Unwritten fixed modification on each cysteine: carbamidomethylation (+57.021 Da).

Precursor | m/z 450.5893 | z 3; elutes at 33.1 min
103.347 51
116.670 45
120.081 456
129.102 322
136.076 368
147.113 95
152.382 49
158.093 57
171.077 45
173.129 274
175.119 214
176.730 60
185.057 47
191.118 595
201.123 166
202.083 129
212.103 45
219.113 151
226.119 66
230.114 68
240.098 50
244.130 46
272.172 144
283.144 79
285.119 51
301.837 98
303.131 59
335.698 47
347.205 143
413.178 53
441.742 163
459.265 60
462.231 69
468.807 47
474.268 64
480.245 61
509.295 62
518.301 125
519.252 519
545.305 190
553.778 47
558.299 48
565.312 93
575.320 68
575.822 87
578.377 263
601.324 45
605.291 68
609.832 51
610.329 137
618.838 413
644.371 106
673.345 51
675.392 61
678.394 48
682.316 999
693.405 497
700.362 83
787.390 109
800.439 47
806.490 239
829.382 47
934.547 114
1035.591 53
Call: ISNTQLN[Deamidated]KFRK
ID confidence: secure
Precursor mass error: -0.2 ppm; Bond coverage: 8 of 10; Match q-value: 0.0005; Observed mass: 1348.746 Da; Residues whose order the peaks leave open: K8-R10
Fragment ions: 120.081 (F immonium), 129.102 (y1-H2O), 147.113 (y1), 173.129 (a2), 201.123 (b2), 285.119 (int. SNT-H2O), 303.131 (int. SNT), 347.205 (y5++), 441.742 (b8-H2O++), 459.265 (y7-NH3++), 509.295 (y8-H2O++), 518.301 (y8++), 575.320 (y9++), 575.822 (y9++ iso1), 578.377 (y4), 609.832 (y10-H2O++), 610.329 (y10-NH3++), 618.838 (y10++), 693.405 (y5), 806.490 (y6), 934.547 (y7), 1035.591 (y8)

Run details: The biological material was derived from Stylophora pistillata. The sample: material: skeleton (cleaned skeletal powder); treatment: BS3 cross-linking; extract: EDTA-soluble skeletal organic matrix. Proteins were subjected to digestion with trypsin. The mass spectrometer was Q Exactive HF.